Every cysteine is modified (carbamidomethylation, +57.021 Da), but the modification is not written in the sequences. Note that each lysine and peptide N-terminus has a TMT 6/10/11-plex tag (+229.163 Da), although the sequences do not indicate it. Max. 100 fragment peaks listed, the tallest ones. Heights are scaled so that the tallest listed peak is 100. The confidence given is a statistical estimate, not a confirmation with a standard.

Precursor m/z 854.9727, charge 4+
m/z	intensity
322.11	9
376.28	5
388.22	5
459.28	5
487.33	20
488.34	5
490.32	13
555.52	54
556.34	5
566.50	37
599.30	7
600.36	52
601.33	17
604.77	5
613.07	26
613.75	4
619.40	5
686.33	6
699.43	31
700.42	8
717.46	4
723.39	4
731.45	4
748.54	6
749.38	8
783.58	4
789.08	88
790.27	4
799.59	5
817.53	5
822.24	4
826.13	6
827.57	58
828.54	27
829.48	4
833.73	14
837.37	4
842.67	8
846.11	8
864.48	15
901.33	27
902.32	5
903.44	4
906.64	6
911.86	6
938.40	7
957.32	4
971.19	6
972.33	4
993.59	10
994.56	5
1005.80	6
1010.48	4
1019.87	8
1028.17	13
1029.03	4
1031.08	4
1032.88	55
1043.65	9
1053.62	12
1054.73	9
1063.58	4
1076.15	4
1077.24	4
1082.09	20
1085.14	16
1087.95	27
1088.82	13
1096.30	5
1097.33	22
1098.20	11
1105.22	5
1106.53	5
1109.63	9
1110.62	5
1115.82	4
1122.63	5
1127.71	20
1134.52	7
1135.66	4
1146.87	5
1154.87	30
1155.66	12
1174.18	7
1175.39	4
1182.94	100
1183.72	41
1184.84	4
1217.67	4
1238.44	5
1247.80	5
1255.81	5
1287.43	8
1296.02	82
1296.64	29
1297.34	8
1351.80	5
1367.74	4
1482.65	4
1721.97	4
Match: GTVIVQPEPVLNEDKDDFKGPEFR
Confidence: 0.99
Modifications: only the fixed ones; Theoretical neutral mass: 3415.8596 Da; Explained intensity: 56%; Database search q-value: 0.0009; Precursor neutral mass: 3415.862 Da; Residues the ladder does not order: G1-T2, P7-E8, P9-L11, E13-D16, F18-E22, F23-R24
Annotation:
y2	322.11
y7	1109.63
y7^2+	555.52
y8^2+	613.07
y12^2+	971.19
y13^2+	1028.17
y16^2+	1182.94
y16^3+	789.08
y18^2+	1296.02
y18^3+	864.48
b2	388.22
b3	487.33
b4	600.36
b5	699.43
b6	827.57
b8	1053.62
b16^2+	1097.33
b17^2+	1154.87
b22^3+	1032.88
a3	459.28
b3 M+1	488.34
b4 M+1	601.33
b5 M+1	700.42
b6 M+1	828.54
b8 M+1	1054.73
y7 M+1	1110.62

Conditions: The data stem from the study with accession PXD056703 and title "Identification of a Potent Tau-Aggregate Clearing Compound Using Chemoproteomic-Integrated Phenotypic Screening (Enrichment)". Sample origin: Homo sapiens. Sample details: strain: SH-SY5Y; material: cell lysate; extract: streptavidin enrichment of probe-labelled proteins. The protease here was trypsin. Acquired on Orbitrap Fusion Lumos with CID. Low-resolution MS/MS; allow 0.5 m/z on fragment masses.